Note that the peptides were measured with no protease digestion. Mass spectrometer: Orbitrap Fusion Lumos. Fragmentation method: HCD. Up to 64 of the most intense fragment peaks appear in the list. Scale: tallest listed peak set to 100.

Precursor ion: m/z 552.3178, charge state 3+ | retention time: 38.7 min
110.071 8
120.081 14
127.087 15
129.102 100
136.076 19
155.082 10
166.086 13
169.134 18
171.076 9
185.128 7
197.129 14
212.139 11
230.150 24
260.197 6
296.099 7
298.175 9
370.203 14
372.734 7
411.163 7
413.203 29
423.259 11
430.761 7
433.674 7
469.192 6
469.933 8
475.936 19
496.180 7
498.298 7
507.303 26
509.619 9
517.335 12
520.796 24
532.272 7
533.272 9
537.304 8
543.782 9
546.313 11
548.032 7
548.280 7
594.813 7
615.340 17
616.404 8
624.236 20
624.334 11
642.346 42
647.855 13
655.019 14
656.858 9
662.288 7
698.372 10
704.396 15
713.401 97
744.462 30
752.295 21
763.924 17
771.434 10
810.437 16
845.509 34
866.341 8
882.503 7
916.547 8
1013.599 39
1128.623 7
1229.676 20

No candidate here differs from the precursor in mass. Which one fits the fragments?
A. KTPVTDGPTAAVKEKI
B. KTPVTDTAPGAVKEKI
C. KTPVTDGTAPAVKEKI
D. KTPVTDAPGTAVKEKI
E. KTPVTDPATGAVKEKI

(E)
b and y ions matched to peaks: 13 for A, 15 for B, 13 for C, 16 for D and 20 for E.

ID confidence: firm
Annotation: int(PV-CO) = 169.134; int(PV) = 197.129; b2-H2O+ = 212.139; b2+ = 230.150; y2+ = 260.197; int(TPV) = 298.175; b7++ = 370.203; y7++ = 372.734; int(PVTD) = 413.203; y8++ = 423.259; y14+++ = 475.936; y10-H2O++ = 498.298; y10++ = 507.303; y15+++ = 509.619; y4+ = 517.335; prec-H2O+++ = 546.313; y12++ = 615.340; y5+ = 616.404; b6-H2O+ = 624.334; b6+ = 642.346; b14++ = 698.372; y14-H2O++ = 704.396; y14++ = 713.401; y7+ = 744.462; y15++ = 763.924; b8+ = 810.437; y8+ = 845.509; y9+ = 916.547; y10+ = 1013.599; y11+ = 1128.623; y12+ = 1229.676